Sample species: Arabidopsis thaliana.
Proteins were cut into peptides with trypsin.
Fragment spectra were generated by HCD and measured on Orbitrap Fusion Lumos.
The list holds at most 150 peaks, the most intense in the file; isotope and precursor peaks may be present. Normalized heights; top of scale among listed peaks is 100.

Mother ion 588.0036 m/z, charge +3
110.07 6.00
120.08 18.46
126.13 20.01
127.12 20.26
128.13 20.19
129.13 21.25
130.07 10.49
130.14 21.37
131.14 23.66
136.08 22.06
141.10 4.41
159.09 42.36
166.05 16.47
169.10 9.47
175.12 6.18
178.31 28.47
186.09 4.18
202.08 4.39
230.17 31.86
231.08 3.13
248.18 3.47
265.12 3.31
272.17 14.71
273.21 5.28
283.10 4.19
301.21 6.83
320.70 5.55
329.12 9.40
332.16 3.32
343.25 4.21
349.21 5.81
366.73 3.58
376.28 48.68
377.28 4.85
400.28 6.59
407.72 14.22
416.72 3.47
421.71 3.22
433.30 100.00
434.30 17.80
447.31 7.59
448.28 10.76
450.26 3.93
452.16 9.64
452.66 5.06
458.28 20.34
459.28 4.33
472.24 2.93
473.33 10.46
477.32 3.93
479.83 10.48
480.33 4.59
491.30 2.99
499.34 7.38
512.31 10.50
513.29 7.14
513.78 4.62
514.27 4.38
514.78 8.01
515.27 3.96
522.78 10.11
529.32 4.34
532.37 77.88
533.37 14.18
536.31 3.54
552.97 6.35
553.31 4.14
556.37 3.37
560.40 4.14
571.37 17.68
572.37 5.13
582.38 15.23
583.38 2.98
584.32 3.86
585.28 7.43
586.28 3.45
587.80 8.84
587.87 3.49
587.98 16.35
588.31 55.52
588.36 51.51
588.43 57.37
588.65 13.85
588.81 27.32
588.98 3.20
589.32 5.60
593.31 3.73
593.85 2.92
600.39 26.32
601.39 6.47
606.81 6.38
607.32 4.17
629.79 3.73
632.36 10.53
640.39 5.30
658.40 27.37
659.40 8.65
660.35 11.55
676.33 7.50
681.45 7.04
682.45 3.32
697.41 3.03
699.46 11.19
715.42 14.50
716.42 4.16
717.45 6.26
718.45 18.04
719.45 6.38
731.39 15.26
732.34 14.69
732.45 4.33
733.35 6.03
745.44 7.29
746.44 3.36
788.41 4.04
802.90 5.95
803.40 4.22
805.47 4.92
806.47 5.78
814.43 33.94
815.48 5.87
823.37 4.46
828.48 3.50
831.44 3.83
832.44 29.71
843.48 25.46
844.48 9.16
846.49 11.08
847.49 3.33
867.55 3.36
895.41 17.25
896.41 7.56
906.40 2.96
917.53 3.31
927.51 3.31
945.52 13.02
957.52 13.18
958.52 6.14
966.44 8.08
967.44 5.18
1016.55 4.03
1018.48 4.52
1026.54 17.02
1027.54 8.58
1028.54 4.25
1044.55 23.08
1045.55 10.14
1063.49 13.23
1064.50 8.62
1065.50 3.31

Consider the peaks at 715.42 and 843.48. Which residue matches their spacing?
Gap 128.06: glutamine (Q), residue mass 128.06.

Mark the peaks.
tag reporter	126.13
tag reporter	127.12
tag reporter	128.13
tag reporter	129.13
tag reporter	130.14
tag reporter	131.14
W immonium	159.09
intact tag	230.17
b1	343.25
y1	376.28
y1 isotope	377.28
y2	433.30
y2 isotope	434.30
b2	458.28
b2 isotope	459.28
y3	532.37
y3 isotope	533.37
b3	571.37
b3 isotope	572.37
b4-H2O	640.39
b4	658.40
b4 isotope	659.40
b5-H2O	697.41
b5	715.42
b5 isotope	716.42
y4	718.45
y4 isotope	719.45
y5	805.47
a6	815.48
b6	843.48
b6 isotope	844.48
b7	957.52
b7 isotope	958.52
a8	1016.55
b8-H2O	1026.54
b8-H2O isotope	1027.54
b8-H2O 2nd isotope	1028.54
b8	1044.55
b8 isotope	1045.55

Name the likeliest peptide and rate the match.
[+229.1629]-IDISGQNSWVGK[+229.1629] (99%)

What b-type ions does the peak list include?
b1, b2, b3, b4, b5, b6, b7 and b8.

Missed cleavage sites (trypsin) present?
It has none.